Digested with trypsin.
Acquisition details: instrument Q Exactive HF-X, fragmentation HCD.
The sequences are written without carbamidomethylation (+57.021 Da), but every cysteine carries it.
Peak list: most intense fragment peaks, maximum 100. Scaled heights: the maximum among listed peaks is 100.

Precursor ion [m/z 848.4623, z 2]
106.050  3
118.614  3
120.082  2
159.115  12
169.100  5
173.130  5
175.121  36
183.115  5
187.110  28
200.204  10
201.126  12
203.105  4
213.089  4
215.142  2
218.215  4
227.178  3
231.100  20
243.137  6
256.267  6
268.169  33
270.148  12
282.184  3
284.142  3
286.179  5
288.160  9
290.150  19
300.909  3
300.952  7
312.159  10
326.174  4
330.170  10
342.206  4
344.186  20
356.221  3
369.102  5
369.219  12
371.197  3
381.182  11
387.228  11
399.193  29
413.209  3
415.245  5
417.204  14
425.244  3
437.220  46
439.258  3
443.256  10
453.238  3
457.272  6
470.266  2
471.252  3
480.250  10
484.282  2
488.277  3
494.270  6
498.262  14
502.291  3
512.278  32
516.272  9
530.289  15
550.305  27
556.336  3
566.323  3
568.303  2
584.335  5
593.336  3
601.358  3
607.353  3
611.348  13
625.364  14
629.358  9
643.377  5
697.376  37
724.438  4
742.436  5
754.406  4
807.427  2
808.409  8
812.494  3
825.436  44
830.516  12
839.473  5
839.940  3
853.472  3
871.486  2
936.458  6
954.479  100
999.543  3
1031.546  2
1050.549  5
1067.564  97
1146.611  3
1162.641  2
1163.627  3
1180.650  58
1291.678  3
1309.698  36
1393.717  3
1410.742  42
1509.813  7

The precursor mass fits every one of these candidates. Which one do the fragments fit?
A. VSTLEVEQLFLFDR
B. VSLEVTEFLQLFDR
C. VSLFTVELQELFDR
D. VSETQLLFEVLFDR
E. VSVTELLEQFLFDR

Option: E; peptide: VSVTELLEQFLFDR.

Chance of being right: 99%
Peak identities:
* 954.479 = y7
* 1067.564 = y8
* 1180.650 = y9
* 437.220 = y3
* 825.436 = y6
* 1410.742 = y11
* 697.376 = y5
* 1309.698 = y10
* 175.121 = y1
* 268.169 = b3-H2O
* 187.110 = b2
* 550.305 = y4
* 344.186 = internal TEL
* 231.100 = internal TE
* 290.150 = y2
* 498.262 = b5-H2O
* 417.204 = internal SVTE
* 611.348 = b6-H2O
* 201.126 = internal VT
* 159.115 = a2
* 270.148 = internal SVT-H2O
* 369.219 = b4-H2O
* 387.228 = b4
* 330.170 = internal VTE
* 312.159 = internal VTE-H2O
* 443.256 = internal VTEL
* 516.272 = b5
* 288.160 = internal SVT
* 629.358 = b6
* 808.409 = y6-NH3
* 1509.813 = y12
* 243.137 = internal EL
* 457.272 = internal TELL
* 169.100 = b2-H2O
* 286.179 = b3
* 183.115 = internal VT-H2O
* 173.130 = internal VT-CO
* 724.438 = b7-H2O
* 213.089 = internal TE-H2O
* 326.174 = internal TEL-H2O
* 203.105 = internal TE-CO
* 1146.611 = b10
* 371.197 = internal LEQ
* 1291.678 = y10-H2O
* 356.221 = internal ELL
* 488.277 = a5
* 839.940 = p-NH3++
* 1163.627 = y9-NH3
* 227.178 = internal LL
* 999.543 = b9
* 853.472 = b8-H2O
* 1393.717 = y11-NH3
* 807.427 = y6-H2O
* 484.282 = internal LLEQ
* 1162.641 = y9-H2O
* 215.142 = internal EL-CO
* 871.486 = b8
* 120.082 = Imm-F